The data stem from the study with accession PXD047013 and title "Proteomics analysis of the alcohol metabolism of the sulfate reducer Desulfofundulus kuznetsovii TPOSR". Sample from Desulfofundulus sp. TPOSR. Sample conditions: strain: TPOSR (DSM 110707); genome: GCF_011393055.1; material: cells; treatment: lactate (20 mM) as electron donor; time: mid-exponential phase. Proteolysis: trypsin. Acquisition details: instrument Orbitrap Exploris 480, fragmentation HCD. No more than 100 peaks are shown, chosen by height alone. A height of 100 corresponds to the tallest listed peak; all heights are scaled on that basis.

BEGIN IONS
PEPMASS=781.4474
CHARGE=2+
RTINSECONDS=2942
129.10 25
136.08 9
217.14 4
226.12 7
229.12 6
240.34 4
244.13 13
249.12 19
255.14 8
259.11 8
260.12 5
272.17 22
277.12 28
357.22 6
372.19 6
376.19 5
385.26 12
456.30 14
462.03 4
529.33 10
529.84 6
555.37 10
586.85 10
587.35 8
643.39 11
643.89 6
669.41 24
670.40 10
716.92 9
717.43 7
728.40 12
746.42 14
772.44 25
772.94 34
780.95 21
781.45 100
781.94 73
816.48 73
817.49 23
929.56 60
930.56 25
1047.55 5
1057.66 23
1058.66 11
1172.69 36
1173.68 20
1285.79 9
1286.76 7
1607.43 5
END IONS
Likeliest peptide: EFIDKLFNVALPR
Estimated probability: 99%
Modified residues: none | Protein match: Large ribosomal subunit protein uL5 (rplE, A0A1M6G908) | Position in protein: 98-110
Annotation: 272.17 = y2, 385.26 = y3, 456.30 = y4, 555.37 = y5, 669.41 = y6, 816.48 = y7, 929.56 = y8, 1057.66 = y9, 529.33 = y9 2+, 1172.69 = y10, 586.85 = y10 2+, 1285.79 = y11, 643.39 = y11 2+, 716.92 = y12 2+, 277.12 = b2, 746.42 = b6, 255.14 = y2-NH3, 259.11 = b2-H2O, 372.19 = b3-H2O, 728.40 = b6-H2O, 249.12 = a2, 772.44 = prec-H2O 2+, 772.94 = prec-NH3 2+, 781.45 = prec 2+, 229.12 = internal ID, 244.13 = internal DK, 357.22 = internal IDK, 376.19 = internal FID, 529.84 = y9 2+ 13C, 587.35 = y10 2+ 13C, 643.89 = y11 2+ 13C, 670.40 = y6 13C, 817.49 = y7 13C, 930.56 = y8 13C, 1058.66 = y9 13C, 1173.68 = y10 13C